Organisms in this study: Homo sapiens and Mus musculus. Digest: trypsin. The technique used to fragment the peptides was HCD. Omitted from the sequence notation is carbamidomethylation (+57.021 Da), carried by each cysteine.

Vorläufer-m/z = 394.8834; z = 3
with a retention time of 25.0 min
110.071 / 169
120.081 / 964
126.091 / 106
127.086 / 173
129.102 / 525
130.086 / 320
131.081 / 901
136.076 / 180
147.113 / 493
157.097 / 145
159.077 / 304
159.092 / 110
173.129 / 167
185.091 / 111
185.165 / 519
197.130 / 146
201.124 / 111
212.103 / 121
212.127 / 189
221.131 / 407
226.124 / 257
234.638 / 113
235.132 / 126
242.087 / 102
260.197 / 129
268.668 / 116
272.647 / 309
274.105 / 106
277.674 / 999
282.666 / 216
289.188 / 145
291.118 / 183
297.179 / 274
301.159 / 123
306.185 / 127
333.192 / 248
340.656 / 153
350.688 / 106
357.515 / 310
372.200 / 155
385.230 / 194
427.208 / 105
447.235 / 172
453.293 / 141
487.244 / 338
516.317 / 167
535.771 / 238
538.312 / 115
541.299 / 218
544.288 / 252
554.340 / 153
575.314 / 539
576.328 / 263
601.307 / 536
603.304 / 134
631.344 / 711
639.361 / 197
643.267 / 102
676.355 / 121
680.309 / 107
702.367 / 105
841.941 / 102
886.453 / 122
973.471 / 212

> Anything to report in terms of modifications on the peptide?
None to report.

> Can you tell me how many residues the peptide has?
11 amino acid residues.

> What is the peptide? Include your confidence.
TGRGPLGPNWK
Confidence: confident
Lower-ranked matches: none

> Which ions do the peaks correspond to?
131.08 a2 | 601.31 y5 | 129.10 y1-H2O | 147.11 y1 | 130.09 y1-NH3 | 272.65 y4++ | 159.08 b2 | 226.12 b5-H2O++ | 544.29 y4 | 333.19 y2 | 541.30 y10++ | 282.67 b6-H2O++ | 639.36 b7 | 447.24 y3 | 372.20 b4 | 235.13 b5++ | 301.16 y5++ | 159.09 W immonium

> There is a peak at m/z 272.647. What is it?
It is y4++ at m/z 272.647: the last 4 residues (PNWK), charge 2+.

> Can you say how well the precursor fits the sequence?
Error -1.8 ppm vs. calculated m/z 394.8841.